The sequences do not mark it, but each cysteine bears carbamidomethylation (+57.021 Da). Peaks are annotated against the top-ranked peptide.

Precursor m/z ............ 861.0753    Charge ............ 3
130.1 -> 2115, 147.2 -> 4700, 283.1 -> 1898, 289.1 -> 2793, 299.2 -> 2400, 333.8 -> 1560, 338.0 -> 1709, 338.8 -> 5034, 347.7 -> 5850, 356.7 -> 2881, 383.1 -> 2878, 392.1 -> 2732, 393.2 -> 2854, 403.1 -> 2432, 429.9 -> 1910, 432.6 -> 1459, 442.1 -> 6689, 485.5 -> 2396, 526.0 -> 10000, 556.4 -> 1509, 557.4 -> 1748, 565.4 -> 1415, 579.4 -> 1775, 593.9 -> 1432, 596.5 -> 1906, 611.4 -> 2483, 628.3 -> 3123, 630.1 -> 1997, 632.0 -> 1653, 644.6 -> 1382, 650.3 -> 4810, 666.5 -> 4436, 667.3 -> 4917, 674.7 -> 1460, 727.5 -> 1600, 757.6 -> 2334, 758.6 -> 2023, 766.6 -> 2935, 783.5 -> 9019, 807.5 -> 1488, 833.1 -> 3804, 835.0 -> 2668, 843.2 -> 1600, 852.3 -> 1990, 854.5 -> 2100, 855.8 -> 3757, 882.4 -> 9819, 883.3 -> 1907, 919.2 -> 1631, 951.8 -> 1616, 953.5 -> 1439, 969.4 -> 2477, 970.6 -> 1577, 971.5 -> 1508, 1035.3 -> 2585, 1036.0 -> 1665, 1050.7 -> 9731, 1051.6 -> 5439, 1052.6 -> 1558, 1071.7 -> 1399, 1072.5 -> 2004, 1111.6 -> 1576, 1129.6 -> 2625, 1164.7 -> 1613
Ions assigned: 147.2 is y1+ +K, 393.2 is y3+ +FV, 579.4 is y4+ +W, 666.5 is y5+ +S, 333.8 is y5++, 953.5 is y8+ +GMV, 1050.7 is y9+ +P, 526.0 is y9++, 1164.7 is y10+ +N, 299.2 is b3+ +RAA, 611.4 is b7+, 356.7 is b8++ +T, 783.5 is b9+ +A, 882.4 is b10+ +V, 442.1 is b10++, 485.5 is b11++ +S, 1129.6 is b12+ +C, 565.4 is b12++, 766.6 is b16++, 1111.6 is b12-H2O+, 556.4 is b12-H2O++, 757.6 is b16-H2O++, 854.5 is a10+, 883.3 is b10+ 13C, 1051.6 is y9+ 13C
Candidates, best first:
* RAAPGGTTAVSCCGANPGMVSWFVK, probability 99%
Modified residues: only the fixed ones | Chemical formula: C110H173N33O33S3 | Monoisotopic mass: 2580.2036 Da | Precursor mass error: +0.2 ppm | Intensity explained: 51% | Cleavages seen: 14 of 24 | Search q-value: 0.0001 | Measured neutral mass: 2580.204 Da | Residues whose order the peaks leave open: R1-A3, P4-T7, C13-A15, G18-V20, F23-V24

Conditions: Sample from Methylorubrum extorquens PA1. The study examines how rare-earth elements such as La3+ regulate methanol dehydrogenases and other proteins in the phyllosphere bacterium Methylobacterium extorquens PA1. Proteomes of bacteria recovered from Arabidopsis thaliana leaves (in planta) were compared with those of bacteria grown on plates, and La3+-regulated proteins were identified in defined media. Conditions of this sample: strain: PA1; material: bacterial cells; setting: in planta (Arabidopsis thaliana phyllosphere). Digestion protease: trypsin. Run on Orbitrap Fusion, fragmented with HCD. Fragment masses are of low resolution, good to about 0.5 m/z.